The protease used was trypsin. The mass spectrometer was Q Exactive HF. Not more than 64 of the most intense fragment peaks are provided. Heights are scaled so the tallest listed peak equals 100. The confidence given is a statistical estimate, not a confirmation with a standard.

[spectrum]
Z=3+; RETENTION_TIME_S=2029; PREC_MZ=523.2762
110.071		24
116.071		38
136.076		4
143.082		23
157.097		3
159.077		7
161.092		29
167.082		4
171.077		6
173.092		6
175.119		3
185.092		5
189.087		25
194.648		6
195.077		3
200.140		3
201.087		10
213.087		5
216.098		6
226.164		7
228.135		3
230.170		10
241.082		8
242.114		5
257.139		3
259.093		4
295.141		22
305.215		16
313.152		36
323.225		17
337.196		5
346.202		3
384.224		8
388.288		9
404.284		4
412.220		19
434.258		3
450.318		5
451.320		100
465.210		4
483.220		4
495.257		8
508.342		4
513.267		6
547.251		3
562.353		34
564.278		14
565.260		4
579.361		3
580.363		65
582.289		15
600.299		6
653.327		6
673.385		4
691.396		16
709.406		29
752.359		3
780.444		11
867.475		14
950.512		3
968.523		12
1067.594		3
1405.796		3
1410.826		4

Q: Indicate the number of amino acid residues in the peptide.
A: 12 residues.

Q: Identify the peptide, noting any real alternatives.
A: STPSQVTSAEEK[+304.2071] [99%]

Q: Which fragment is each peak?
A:
mz,ion
451.320,y(1)
226.164,y(1) 2+
580.363,y(2)
709.406,y(3)
780.444,y(4)
867.475,y(5)
968.523,y(6)
1067.594,y(7)
189.087,b(2)
600.299,b(6)
562.353,y(2)-H2O
691.396,y(3)-H2O
346.202,y(3)-H2O 2+
950.512,y(6)-H2O
171.077,b(2)-H2O
483.220,b(5)-H2O
582.289,b(6)-H2O
161.092,a(2)
157.097,int PS-CO
159.077,int SA
167.082,int PS-H2O
173.092,int AE-CO
185.092,int PS
200.140,int QV-CO
201.087,int AE
216.098,int SQ
228.135,int QV
241.082,int EE-H2O
259.093,int EE
295.141,int PSQ-H2O
313.152,int PSQ
412.220,int PSQV
513.267,int PSQVT
305.215,intact tag